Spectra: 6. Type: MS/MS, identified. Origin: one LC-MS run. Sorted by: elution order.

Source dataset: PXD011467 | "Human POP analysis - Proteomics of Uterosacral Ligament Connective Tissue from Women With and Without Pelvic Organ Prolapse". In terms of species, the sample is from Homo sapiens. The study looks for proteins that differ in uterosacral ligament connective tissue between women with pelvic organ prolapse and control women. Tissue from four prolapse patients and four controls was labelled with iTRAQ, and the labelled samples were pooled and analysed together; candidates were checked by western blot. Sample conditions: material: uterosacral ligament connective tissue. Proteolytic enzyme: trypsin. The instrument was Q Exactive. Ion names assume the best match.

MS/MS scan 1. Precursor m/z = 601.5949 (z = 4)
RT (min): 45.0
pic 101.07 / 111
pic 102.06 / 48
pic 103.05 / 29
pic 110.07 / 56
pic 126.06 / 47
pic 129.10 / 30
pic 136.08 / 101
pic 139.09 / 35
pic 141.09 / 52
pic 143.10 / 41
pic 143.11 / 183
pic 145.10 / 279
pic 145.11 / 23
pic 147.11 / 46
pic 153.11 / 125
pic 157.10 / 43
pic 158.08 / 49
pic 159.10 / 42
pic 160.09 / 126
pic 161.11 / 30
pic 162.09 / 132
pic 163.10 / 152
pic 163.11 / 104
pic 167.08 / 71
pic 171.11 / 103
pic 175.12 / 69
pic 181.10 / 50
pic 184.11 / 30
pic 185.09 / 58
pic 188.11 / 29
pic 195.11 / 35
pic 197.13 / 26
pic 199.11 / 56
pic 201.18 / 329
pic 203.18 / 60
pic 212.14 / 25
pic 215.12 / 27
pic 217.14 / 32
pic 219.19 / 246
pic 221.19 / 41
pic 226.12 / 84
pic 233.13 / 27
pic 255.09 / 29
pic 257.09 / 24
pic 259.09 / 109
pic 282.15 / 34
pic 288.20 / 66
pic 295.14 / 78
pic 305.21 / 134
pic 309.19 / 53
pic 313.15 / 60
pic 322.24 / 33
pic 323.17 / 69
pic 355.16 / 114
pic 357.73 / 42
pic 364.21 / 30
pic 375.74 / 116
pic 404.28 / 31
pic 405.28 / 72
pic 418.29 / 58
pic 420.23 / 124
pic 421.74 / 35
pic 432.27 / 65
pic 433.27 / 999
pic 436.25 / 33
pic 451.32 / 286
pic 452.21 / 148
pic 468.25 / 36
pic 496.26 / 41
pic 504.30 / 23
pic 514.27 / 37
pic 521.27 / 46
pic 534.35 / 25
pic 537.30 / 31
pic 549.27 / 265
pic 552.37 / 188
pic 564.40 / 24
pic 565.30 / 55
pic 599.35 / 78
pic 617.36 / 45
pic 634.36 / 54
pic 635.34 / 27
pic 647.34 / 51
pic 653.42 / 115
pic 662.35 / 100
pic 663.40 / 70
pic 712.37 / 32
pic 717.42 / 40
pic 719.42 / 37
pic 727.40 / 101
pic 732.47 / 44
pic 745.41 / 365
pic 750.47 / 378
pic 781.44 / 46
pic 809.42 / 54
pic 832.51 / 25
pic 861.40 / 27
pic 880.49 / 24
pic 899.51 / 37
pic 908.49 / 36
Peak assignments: 451.32 [y1+ +K(+304.21)], 552.37 [y2+ +T], 653.42 [y3+ +T], 750.47 [y4+ +P], 375.74 [y4++], 433.27 [b1+ +(+304.21)-Q], 617.36 [b3+ +PS], 745.41 [b4+ +Q], 534.35 [y2-H2O+], 832.51 [y5-NH3+], 599.35 [b3-H2O+], 727.40 [b4-H2O+], 405.28 [a1+], 717.42 [a4+], 295.14 [int. PSQ-H2O], 313.15 [int. PSQ], 323.17 [int. QPP], 355.16 [int. PQE], 420.23 [int. QPPP], 452.21 [int. PPQE], 468.25 [int. PQEI], 549.27 [int. PPPQE], 565.30 [int. PPQEI], 662.35 [int. PPPQEI], 712.37 [int. PPQEIF], 101.07 [immonium Q], 102.06 [immonium E], 305.21 [cleaved tag]
Candidate peptides:
1. (+304.21)-QPSQPPPQEIFVPTTK(+304.21) with an M+1 precursor (probable)

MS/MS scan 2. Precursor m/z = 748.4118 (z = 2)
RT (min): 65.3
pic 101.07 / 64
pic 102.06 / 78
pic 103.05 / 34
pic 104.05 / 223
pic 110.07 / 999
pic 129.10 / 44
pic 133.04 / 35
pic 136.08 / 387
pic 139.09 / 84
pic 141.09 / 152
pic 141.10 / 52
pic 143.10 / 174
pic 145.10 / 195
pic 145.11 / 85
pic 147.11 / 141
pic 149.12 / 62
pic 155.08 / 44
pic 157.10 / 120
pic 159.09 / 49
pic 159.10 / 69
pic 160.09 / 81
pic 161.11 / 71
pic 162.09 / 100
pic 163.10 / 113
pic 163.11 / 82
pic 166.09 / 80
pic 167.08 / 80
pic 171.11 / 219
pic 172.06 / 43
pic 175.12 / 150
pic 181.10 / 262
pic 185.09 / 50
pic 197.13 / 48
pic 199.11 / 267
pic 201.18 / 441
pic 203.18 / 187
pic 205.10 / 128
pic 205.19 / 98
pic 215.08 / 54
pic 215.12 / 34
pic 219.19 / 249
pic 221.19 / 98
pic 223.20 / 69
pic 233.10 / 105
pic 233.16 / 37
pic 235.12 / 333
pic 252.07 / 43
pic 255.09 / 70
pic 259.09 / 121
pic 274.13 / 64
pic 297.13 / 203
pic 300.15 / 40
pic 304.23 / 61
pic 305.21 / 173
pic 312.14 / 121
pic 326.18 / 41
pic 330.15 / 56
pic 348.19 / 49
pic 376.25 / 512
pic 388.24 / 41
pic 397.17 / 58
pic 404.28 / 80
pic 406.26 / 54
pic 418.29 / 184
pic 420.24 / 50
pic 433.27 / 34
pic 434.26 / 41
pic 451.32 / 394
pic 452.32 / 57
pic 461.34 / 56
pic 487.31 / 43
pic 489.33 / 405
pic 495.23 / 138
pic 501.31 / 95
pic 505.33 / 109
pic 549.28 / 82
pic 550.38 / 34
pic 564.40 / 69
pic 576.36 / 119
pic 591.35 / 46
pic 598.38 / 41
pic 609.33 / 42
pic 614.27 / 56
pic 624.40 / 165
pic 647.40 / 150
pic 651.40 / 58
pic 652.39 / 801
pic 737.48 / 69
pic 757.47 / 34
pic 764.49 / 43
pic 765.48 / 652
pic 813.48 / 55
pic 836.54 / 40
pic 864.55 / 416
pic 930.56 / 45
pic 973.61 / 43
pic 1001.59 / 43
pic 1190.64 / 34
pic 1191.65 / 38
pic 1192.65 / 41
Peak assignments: 166.09 [y1+ +F], 297.13 [y2+ +M], 495.23 [y4+ +PT], 376.25 [b1+ +(+304.21)-A], 489.33 [b2+ +L], 652.39 [b3+ +Y], 765.48 [b4+ +I], 864.55 [b5+ +V], 1001.59 [b6+ +H], 501.31 [b6++], 614.27 [y5-H2O+], 591.35 [b8-H2O++], 461.34 [a2+], 624.40 [a3+], 737.48 [a4+], 973.61 [a6+], 171.11 [int. PT-CO], 181.10 [int. PT-H2O], 199.11 [int. PT], 205.10 [int. TM-CO], 215.08 [int. TM-H2O], 233.10 [int. TM], 235.12 [int. HP], 312.14 [int. PTM-H2O], 330.15 [int. PTM], 104.05 [immonium M], 110.07 [immonium H], 136.08 [immonium Y], 305.21 [cleaved tag]
Candidate peptides:
1. (+304.21)-ALYIVHPTMF (secure)

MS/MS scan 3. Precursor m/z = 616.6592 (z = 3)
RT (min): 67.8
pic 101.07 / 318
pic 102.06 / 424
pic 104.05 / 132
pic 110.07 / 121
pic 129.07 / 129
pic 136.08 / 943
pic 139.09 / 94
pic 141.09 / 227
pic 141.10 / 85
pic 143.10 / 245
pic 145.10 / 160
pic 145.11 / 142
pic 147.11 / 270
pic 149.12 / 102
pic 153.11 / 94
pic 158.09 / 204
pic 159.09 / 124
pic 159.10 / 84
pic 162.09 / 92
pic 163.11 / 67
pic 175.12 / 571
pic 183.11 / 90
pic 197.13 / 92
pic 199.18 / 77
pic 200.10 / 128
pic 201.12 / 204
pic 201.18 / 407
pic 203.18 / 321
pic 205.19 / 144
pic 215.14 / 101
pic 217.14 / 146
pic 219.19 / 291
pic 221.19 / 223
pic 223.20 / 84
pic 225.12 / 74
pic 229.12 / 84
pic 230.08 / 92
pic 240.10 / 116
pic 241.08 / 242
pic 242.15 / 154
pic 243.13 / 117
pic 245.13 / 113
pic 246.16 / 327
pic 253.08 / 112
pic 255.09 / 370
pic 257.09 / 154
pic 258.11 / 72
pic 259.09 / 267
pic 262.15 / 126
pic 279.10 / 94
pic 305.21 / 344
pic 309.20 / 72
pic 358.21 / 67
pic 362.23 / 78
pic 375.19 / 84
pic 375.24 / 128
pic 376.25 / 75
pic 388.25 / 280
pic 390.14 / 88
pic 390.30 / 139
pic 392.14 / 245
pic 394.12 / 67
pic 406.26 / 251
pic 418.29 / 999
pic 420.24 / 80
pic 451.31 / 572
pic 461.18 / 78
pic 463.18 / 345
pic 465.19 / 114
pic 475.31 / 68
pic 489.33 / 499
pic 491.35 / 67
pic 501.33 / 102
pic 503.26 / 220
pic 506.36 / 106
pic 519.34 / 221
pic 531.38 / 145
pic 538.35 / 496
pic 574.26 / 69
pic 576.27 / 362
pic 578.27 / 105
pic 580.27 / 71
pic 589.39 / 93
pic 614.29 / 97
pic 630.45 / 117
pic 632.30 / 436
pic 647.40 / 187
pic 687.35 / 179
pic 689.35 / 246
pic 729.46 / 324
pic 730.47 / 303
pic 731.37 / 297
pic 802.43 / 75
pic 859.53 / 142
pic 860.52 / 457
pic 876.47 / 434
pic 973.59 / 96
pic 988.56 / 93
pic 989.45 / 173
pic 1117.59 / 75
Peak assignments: 175.12 [y1+ +R], 246.16 [y2+ +A], 375.19 [y3+ +E], 503.26 [y4+ +Q], 632.30 [y5+ +E], 731.37 [y6+ +V], 989.45 [y8+ +EQ(+0.98)], 418.29 [b1+ +(+304.21)-I], 489.33 [b2+ +A], 730.47 [b4+ +QL], 859.53 [b5+ +E], 988.56 [b6+ +E], 1117.59 [b7+ +Q(+0.98)], 158.09 [y1-NH3+], 243.13 [y4-H2O++], 614.29 [y5-H2O+], 390.30 [a1+], 589.39 [a3+], 101.07 [immonium Q], 102.06 [immonium E], 305.21 [cleaved tag]
Candidate peptides:
1. (+304.21)-IAQLEEQ(+0.98)VEQEAR (secure)

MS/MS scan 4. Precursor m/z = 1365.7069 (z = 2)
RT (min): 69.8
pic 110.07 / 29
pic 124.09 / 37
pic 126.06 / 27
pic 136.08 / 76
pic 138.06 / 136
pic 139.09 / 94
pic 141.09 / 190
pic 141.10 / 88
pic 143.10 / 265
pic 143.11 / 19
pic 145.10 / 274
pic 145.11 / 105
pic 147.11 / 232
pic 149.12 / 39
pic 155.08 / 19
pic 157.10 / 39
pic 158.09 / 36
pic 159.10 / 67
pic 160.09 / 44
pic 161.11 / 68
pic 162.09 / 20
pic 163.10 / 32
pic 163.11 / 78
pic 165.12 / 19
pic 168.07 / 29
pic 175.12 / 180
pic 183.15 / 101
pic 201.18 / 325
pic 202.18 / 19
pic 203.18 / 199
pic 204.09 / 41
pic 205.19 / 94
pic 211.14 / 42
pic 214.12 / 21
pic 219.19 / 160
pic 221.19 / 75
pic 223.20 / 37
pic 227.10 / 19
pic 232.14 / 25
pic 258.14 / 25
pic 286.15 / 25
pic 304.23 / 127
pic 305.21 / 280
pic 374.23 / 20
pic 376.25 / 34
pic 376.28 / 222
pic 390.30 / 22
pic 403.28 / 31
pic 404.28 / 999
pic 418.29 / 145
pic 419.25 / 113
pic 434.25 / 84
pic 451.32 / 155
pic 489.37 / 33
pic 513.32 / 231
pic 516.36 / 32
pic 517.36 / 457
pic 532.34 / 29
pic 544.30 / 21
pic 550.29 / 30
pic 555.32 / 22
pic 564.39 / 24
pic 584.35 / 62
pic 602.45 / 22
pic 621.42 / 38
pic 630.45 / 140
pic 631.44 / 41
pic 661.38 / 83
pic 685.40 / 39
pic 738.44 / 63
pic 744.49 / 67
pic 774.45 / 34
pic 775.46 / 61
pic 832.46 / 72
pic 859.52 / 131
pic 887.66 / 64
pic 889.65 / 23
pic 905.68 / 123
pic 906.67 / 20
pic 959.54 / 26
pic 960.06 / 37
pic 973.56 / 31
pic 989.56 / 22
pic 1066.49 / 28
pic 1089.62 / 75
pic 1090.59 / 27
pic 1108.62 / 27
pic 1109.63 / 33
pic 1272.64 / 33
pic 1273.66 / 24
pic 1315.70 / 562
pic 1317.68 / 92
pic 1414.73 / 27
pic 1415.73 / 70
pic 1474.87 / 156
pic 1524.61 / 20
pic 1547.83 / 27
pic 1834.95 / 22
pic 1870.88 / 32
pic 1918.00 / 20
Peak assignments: 175.12 [y1+ +R], 232.14 [y2+ +G], 513.32 [y5+ +PLA], 584.35 [y6+ +A], 685.40 [y7+ +T], 832.46 [y8+ +F], 1089.62 [y11+ +TGV], 1315.70 [y13+ +PE], 1870.88 [y18+], 404.28 [b1+ +(+304.21)-V], 517.36 [b2+ +L], 630.45 [b3+ +L], 744.49 [b4+ +N], 859.52 [b5+ +D], 973.56 [b7+ +GG], 1414.73 [b10+ +YYD], 158.09 [y1-NH3+], 286.15 [y3-NH3+], 376.28 [a1+], 489.37 [a2+], 602.45 [a3+], 258.14 [int. TGV], 136.08 [immonium Y], 1415.73 [b10+ M+1]
Candidate peptides:
1. (+304.21)-VLLNDGGYYDPETGVFTAPLAGR with an M+1 precursor (secure)

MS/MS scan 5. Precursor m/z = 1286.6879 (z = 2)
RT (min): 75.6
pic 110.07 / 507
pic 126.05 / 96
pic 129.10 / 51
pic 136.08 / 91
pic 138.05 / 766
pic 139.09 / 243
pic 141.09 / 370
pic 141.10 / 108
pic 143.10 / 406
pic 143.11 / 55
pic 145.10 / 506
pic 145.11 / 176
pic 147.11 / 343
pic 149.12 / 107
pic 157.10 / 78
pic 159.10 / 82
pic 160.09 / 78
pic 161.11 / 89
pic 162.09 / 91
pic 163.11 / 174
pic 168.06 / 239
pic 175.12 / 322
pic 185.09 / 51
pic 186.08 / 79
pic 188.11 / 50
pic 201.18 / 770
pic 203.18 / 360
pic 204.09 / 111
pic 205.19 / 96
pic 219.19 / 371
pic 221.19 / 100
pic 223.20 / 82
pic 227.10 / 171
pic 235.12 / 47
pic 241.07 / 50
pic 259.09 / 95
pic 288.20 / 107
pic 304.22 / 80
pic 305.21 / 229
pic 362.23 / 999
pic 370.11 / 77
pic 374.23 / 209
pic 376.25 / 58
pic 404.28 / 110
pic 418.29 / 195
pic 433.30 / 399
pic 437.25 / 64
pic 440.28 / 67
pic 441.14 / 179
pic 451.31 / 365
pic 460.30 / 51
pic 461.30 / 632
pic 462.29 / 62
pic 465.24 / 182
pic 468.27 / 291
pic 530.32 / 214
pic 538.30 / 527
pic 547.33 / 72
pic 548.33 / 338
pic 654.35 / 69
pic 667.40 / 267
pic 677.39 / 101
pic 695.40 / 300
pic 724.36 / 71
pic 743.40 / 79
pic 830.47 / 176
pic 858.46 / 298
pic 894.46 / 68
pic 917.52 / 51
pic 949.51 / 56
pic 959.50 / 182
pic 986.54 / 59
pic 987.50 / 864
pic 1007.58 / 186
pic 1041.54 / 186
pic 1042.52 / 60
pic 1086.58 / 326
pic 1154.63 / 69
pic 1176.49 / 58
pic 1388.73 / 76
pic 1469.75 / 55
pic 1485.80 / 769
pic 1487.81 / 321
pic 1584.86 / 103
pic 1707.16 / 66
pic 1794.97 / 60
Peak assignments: 175.12 [y1+ +R], 437.25 [y3+ +VY], 538.30 [y4+ +T], 724.36 [y6+ +AD], 894.46 [y8+ +AV], 1041.54 [y9+ +F], 1154.63 [y10+ +L], 1388.73 [y12+ +PH], 1485.80 [y13+ +P], 743.40 [y13++], 1584.86 [y14+ +V], 362.23 [b1+ +(+304.21)-G], 461.30 [b2+ +V], 548.33 [b3+ +S], 695.40 [b4+ +F], 858.46 [b5+ +Y], 987.50 [b6+ +E], 1086.58 [b7+ +V], 530.32 [b3-H2O+], 677.39 [b4-H2O+], 433.30 [a2+], 667.40 [a4+], 830.47 [a5+], 235.12 [int. PH], 110.07 [immonium H], 136.08 [immonium Y], 305.21 [cleaved tag]
Candidate peptides:
1. (+304.21)-GVSFYEVPPHLFAVADTVYR with an M+1 precursor (secure)

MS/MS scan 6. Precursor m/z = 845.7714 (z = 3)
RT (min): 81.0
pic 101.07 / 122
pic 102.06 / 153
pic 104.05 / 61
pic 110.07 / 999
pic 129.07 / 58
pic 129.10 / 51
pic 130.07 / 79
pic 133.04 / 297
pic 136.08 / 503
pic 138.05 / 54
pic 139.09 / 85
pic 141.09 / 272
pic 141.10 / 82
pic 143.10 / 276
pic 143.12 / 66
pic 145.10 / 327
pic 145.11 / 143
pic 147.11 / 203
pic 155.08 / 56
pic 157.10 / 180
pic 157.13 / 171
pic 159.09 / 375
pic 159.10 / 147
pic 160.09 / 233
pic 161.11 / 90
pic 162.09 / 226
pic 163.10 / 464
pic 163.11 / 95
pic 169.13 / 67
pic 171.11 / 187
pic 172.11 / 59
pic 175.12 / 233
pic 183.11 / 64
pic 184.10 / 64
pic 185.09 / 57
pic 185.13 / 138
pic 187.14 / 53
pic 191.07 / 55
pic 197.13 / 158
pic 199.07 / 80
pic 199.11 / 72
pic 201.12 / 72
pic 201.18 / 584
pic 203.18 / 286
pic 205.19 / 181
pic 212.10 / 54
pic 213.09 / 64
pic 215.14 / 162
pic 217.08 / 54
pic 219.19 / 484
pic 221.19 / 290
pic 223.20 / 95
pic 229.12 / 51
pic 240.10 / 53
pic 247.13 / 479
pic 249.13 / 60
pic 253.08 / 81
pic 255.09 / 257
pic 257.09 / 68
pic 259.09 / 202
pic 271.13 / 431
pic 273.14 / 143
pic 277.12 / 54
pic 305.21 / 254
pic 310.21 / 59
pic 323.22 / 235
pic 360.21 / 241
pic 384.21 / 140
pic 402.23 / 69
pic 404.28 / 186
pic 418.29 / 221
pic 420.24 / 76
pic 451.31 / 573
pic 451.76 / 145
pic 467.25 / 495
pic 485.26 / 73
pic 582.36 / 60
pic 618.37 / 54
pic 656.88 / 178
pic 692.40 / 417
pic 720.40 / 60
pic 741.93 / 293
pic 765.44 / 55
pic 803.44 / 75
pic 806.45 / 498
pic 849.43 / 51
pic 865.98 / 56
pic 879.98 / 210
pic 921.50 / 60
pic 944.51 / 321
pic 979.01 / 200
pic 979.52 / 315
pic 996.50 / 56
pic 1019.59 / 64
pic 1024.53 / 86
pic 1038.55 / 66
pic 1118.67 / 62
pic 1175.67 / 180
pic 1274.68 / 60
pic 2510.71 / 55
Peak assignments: 191.07 [y2+ +GD], 1019.59 [b7+], 1118.67 [b8+ +V], 1175.67 [b9+ +G], 656.88 [b10++ +H], 692.40 [b11++ +A], 741.93 [b12++ +V], 806.45 [b13++ +E], 879.98 [b14++ +F], 944.51 [b15++ +E], 1024.53 [b16++ +C(+57.02)], 803.44 [b5-H2O+], 101.07 [immonium Q], 102.06 [immonium E], 110.07 [immonium H], 133.04 [immonium C(cam)]
Candidate peptides:
1. (+304.21)-TSVQTVVVGHAVEFEC(+57.02)LALGD (secure)